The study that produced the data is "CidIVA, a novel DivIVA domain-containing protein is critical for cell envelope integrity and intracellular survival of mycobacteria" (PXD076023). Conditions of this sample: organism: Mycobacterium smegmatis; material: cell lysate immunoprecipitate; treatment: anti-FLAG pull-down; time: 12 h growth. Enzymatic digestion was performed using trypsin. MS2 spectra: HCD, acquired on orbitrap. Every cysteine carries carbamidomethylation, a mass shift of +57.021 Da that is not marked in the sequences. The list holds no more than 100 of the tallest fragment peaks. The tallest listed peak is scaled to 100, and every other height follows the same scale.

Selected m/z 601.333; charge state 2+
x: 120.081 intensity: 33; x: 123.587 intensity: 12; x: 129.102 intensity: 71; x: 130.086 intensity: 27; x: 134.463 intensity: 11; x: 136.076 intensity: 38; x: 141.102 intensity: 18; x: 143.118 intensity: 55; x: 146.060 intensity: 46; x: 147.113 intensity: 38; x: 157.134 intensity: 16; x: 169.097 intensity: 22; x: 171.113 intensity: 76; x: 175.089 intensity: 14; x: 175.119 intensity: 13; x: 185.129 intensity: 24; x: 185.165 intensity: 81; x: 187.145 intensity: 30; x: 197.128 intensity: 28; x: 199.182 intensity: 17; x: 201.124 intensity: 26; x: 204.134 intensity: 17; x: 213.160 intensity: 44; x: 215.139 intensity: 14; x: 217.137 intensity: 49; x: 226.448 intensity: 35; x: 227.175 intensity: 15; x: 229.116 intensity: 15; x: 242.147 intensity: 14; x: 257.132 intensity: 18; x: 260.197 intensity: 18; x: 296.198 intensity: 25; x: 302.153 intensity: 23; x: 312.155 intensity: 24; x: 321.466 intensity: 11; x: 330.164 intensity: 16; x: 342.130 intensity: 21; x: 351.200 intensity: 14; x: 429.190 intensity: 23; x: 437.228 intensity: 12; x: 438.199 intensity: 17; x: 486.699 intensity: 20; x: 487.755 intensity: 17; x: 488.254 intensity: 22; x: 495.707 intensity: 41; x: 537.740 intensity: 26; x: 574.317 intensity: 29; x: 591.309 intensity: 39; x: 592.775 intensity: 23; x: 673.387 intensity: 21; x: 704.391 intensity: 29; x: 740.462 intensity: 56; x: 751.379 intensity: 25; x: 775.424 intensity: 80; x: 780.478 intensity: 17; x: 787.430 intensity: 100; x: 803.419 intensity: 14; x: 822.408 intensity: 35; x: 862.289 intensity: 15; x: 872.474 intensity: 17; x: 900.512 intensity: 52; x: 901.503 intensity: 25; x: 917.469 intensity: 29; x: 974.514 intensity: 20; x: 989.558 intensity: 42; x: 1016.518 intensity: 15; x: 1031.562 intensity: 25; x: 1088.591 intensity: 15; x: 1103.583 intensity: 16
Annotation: y1 +K (147.113); y2 +I (260.197); y5 +DQA (574.317); y6 +V (673.387); y7 +N (787.430); y8 +I (900.512); y9 +M (1031.562); b2 +VA (171.113); b3 +M (302.153); y1-H2O (129.102); y1-NH3 (130.086); a2 (143.118)
Suggested sequence: VAMINVDQAIK (near certain)
Mods: none; Molecular formula: C52H92N14O16S; Calculated mass: 1200.6536 Da; Matched intensity: 27%; Observed mass: 1200.651 Da